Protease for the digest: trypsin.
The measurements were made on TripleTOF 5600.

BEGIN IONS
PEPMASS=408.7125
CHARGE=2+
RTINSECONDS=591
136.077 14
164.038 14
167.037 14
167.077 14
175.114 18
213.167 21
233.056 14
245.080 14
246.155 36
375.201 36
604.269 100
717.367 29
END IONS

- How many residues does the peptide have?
  It contains 7 residues.

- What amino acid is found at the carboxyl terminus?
  Arginine (R).

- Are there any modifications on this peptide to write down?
  The answer is no.

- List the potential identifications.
  VLNDEAR
How sure: 99%

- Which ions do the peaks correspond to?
  246.155 (y2), 375.201 (y3), 604.269 (y5), 717.367 (y6)

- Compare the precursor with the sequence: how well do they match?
  The error is -4.0 ppm, given a calculated m/z of 408.7141.

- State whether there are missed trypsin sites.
  Count: 0.

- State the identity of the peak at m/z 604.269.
  The annotation at m/z 604.269 is y5, which stands for the last 5 residues (NDEAR), charge 1+.